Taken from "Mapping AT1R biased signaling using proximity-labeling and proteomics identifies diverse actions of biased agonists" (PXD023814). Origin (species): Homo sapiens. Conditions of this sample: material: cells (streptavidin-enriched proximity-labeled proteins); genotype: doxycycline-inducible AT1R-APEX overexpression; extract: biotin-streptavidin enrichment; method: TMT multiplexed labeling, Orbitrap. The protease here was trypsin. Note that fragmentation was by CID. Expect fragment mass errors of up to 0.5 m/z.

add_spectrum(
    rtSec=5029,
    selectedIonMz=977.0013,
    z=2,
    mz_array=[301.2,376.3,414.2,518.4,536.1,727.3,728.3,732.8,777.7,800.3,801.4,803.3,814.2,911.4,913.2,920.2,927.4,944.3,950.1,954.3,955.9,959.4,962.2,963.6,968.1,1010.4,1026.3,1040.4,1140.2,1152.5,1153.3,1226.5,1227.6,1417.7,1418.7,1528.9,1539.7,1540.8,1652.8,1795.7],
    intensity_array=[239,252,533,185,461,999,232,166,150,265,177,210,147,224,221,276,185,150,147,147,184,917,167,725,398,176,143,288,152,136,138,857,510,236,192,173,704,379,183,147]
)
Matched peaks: y4 536.1, y6 +YD 814.2, y7 +I 927.4, y8 +L 1040.4, y9 +W 1226.5, y12 +PTD 1539.7, y13 +L 1652.8, b1 +[+229.1629]-A 301.2, b2 +L 414.2, b5 +PTD 727.3, b6 +W 913.2, b7 +L 1026.3, b10 +IYD 1417.7, b11-18 1528.9, precursor-18(2+) 968.1, b5 isotope 728.3, y9 isotope 1227.6, b10 isotope 1418.7, y12 isotope 1540.8
Candidate sequences:
- [+229.1629]-ALPTDWLIYDEMTR (confidence 0.99)
Calculated monoisotopic mass: 1951.9916 Da
Precursor error: -1.8 ppm
Explained intensity: 58%
Bonds covered: 7 of 13
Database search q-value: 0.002
Protein: 3'-5' RNA helicase YTHDC2 (YTHDC2, Q9H6S0)
Location: 1029-1042
Protein's organism: Homo sapiens
Observed mass: 1951.988 Da
Order not shown by the fragments: P3-D5, Y9-D10, E11-R14